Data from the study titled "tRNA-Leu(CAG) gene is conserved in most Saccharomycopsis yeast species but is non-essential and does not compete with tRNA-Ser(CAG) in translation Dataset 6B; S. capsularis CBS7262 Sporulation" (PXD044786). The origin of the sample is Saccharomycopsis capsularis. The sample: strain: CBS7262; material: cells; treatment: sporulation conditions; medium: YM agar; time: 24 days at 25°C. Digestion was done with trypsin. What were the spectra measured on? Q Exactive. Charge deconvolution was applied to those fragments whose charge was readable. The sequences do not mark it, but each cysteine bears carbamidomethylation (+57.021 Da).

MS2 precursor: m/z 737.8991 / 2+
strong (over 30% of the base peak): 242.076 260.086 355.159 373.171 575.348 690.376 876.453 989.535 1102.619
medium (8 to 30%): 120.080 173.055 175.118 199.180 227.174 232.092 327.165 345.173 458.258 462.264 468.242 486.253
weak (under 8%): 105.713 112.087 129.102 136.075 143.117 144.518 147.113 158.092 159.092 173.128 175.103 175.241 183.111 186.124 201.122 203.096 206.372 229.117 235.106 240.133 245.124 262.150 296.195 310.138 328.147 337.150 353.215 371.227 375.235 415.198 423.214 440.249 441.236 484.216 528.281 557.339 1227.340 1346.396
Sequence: DGSIILWDLSLSR
Reliability: 99%
Modified residues: none
Elemental formula: C66H107N17O21
Calculated monoisotopic mass: 1473.7827 Da
Backbone bonds with an ion: 11 of 12
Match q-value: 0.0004
Protein match: Small ribosomal subunit protein RACK1 (DASC09_035280, A0AAV5QN41)
Residues: 213-225
Observed mass: 1473.784 Da
Order not shown by the fragments: D1-G2
Peak labels: 112.087 imm R-NH3 | 158.092 y1-NH3 | 159.092 imm W | 173.055 b2 | 173.128 internal SI-CO | 175.118 y1 | 183.111 internal SI-H2O | 199.180 internal II-CO | 201.122 internal SI | 227.174 internal II | 229.117 internal DL | 232.092 a3 | 242.076 b3-H2O | 245.124 y2-NH3 | 260.086 b3 | 262.150 y2 | 345.173 a4 | 355.159 b4-H2O | 371.227 internal GSII | 373.171 b4 | 375.235 y3 | 415.198 internal LWD | 458.258 a5 | 462.264 y4 | 468.242 b5-H2O | 486.253 b5 | 528.281 internal ILWD | 557.339 y5-H2O | 575.348 y5 | 690.376 y6 | 876.453 y7 | 989.535 y8 | 1102.619 y9